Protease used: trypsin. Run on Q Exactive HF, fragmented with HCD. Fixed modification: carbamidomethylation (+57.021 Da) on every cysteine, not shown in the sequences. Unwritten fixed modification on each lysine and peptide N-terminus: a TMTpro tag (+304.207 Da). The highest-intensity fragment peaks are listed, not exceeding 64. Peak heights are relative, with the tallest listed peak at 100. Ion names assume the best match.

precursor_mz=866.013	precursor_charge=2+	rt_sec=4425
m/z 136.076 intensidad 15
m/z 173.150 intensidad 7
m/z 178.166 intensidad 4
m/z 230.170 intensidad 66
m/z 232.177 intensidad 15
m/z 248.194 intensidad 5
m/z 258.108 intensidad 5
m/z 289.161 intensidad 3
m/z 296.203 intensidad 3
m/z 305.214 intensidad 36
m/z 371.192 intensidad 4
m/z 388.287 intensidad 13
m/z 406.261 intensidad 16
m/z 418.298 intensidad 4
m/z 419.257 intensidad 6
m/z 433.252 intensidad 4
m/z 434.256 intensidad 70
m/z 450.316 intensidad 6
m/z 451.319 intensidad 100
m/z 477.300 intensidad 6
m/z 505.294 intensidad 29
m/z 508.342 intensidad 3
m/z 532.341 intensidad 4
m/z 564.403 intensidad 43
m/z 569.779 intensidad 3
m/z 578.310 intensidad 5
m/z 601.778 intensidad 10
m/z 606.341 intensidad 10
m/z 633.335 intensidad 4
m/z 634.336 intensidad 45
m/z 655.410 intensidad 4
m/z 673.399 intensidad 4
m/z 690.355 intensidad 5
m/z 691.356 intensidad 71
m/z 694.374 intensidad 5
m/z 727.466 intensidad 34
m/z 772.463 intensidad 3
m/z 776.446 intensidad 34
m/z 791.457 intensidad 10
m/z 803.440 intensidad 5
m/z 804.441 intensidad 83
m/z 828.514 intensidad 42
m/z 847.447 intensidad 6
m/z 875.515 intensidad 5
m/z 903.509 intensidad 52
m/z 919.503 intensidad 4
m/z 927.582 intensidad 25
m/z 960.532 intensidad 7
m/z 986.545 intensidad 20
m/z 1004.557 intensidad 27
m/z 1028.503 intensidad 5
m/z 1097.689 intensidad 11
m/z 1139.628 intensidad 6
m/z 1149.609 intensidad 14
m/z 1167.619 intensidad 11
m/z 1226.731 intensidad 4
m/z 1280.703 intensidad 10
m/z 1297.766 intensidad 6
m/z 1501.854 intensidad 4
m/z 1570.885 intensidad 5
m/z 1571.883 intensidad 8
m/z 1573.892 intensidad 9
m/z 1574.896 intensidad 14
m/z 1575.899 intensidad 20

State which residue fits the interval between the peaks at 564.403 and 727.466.
Subtraction gives 163.063, which matches the residue mass of tyrosine (Y) (163.063).

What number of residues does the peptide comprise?
The peptide has 10 residues.

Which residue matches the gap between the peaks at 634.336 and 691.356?
Observed 57.020, residue mass 57.021, matched to glycine (G).

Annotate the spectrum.
451.319: y1 +K, 564.403: y2 +L, 727.466: y3 +Y, 828.514: y4 +T, 927.582: y5 +V, 1097.689: y7 +GI, 1226.731: y8 +E, 1297.766: y9 +A, 434.256: b1 +E, 505.294: b2 +A, 634.336: b3 +E, 691.356: b4 +G, 804.441: b5 +I, 903.509: b6 +V, 1004.557: b7 +T, 1167.619: b8 +Y, 1280.703: b9 +L, 986.545: b7-H2O, 1149.609: b8-H2O, 406.261: a1, 477.300: a2, 606.341: a3, 776.446: a5, 875.515: a6, 1139.628: a8, 258.108: internal AEG, 371.192: internal AEGI, 136.076: immonium Y, 305.214: tag ion

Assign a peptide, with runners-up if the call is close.
EAEGIVTYLK
Estimated probability: 99%
Other possibilities: none close